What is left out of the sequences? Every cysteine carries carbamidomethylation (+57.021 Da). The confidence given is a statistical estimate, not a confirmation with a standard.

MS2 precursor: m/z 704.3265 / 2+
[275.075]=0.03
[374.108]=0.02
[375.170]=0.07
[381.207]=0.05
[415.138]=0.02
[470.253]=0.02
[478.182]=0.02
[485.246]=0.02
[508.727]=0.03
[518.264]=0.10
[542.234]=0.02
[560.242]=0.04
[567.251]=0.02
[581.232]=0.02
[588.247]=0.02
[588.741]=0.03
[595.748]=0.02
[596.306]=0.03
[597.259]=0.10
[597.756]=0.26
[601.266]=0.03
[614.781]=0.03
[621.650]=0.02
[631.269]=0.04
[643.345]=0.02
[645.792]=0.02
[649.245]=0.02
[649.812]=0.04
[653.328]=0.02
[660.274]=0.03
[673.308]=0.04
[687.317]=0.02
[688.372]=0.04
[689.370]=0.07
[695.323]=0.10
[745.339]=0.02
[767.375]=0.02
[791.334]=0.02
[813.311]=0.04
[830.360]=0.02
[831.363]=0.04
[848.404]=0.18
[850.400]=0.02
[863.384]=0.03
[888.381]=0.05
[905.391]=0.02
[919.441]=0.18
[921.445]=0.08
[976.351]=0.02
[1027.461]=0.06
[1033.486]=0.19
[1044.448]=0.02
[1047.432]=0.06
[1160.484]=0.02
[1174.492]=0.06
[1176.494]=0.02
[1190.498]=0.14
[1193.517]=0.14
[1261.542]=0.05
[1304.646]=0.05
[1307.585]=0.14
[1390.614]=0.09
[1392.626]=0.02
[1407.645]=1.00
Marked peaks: 381.207 y3, 518.264 y4, 688.372 y6, 848.404 y7, 919.441 y8, 1033.486 y9, 1193.517 y10, 597.259 y10++, 375.170 b3, 560.242 b5, 1027.461 b9, 1190.498 b10, 595.748 b10++, 1261.542 b11, 631.269 b11++, 831.363 y7-NH3, 508.727 y9-NH3++, 1176.494 y10-NH3, 588.741 y10-NH3++, 542.234 b5-H2O, 695.323 p-H2O++, 1407.645 p, 485.246 internal LHYA
Ranked matches:
* TLCNACGLHYAK (prob. 99%)
Precursor mass error: -3.6 ppm
Bonds covered: 9 of 11
Source protein: GATA-type domain-containing protein (PDIGIT_LOCUS5363, A0A9W4U9W9)
Protein positions: 450-461
Residues the ladder does not order: T1-L2, G7-L8

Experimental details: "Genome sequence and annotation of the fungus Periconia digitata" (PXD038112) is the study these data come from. Source organism: Periconia digitata. Recorded for this sample: strain: Y3 (CNCM I-4278); material: mycelium. Proteins were cut into peptides with trypsin. These spectra were measured on timsTOF Pro.